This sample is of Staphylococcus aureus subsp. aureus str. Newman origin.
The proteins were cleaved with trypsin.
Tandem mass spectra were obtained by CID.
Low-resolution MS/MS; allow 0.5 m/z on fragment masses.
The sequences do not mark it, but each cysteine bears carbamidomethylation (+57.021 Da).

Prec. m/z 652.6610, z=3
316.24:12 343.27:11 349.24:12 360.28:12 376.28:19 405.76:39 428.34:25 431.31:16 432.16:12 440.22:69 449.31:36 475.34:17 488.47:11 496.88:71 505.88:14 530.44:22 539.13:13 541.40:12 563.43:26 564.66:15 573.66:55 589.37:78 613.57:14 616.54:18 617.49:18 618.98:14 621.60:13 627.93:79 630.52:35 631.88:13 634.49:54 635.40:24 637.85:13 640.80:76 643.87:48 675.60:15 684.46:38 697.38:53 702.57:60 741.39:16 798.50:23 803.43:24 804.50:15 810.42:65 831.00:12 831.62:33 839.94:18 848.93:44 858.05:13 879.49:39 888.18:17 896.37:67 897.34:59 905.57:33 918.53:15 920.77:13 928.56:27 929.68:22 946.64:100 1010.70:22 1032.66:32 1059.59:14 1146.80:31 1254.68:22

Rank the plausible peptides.
HSTNEQLSLDEINNTIK
ID confidence: 99%
Could also be: none close

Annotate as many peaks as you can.
475.34 y4; 589.37 y5; 702.57 y6; 831.62 y7; 946.64 y8; 1059.59 y9; 530.44 y9^2; 1146.80 y10; 573.66 y10^2; 630.52 y11^2; 440.22 b4; 697.38 b6; 349.24 b6^2; 810.42 b7; 405.76 b7^2; 449.31 b8^2; 1010.70 b9; 505.88 b9^2; 563.43 b10^2; 1254.68 b11; 627.93 b11^2; 684.46 b12^2; 741.39 b13^2; 798.50 b14^2; 848.93 b15^2; 905.57 b16^2; 343.27 y3-H2O; 621.60 y11-H2O^2; 618.98 b11-H2O^2; 675.60 b12-H2O^2; 839.94 b15-H2O^2